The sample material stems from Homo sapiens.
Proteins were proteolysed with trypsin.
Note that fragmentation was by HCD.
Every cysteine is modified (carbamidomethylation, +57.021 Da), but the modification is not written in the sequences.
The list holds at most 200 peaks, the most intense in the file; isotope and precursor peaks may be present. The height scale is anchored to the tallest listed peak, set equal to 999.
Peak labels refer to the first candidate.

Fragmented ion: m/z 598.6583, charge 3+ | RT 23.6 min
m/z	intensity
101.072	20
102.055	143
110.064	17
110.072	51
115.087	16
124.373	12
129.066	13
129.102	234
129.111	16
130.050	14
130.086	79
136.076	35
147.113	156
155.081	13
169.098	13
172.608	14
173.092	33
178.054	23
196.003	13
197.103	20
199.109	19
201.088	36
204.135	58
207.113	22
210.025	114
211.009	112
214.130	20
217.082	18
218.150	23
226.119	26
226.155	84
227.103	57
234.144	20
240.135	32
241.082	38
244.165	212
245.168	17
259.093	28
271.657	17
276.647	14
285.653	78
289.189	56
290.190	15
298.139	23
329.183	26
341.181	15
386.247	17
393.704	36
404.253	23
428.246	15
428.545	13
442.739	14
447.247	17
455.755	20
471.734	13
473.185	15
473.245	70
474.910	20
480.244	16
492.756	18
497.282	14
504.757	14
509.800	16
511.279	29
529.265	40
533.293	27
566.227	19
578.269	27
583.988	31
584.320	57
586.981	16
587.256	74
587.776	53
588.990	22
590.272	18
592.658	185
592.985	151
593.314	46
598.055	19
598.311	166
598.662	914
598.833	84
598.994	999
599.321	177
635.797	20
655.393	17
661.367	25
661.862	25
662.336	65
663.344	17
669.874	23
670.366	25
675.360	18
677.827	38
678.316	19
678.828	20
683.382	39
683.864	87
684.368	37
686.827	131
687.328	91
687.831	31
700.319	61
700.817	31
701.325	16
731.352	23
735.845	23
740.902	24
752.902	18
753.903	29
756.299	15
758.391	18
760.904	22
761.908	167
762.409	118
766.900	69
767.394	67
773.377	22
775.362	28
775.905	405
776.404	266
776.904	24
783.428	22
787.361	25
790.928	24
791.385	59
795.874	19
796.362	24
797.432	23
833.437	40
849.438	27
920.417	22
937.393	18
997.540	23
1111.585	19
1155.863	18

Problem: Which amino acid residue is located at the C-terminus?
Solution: Lysine, K.

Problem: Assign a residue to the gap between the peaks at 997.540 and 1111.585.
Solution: Taking the difference yields 114.045, in agreement with asparagine (N), residue mass 114.043.

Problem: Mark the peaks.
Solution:
y1 +K 147.113
y2 +P 244.165
y4 +PS 428.246
y9(2+) 455.755
y10 +S 997.540
y11 +N 1111.585
y13(2+) +PI 661.367
y16(2+) +TAS 790.928
b2 +GR 214.130
b5 +TAS 473.245
b6(2+) +P 285.653
b7 +I 683.382
b8 +N 797.432
b14(2+) 683.864
b16(2+) +PS 775.905
y1-H2O 129.102
y1-NH3 130.086
y2-H2O 226.155
y9-NH3(2+) 447.247
b2-NH3 197.103
b6-H2O(2+) 276.647
b16-H2O(2+) 766.900
precursor-H2O(3+) 592.658
precursor-NH3(3+) 592.985
precursor(3+) 598.662
y2+i 245.168
precursor(3+)+i 598.994
b14(2+)+i 684.368
b16(2+)+i 776.404
b16(2+)+2i 776.904

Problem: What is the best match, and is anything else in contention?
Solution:
#1 GRTASPINSPARGTPSPK, 0.99

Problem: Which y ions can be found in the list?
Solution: y1, y2, y4, y9, y10, y11, y13 and y16.

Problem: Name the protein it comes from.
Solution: Fibronectin type III and SPRY domain-containing protein 1 (FSD1, Q9BTV5), residues 309 to 326.

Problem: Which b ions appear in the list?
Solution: b2, b5, b6, b7, b8, b14 and b16.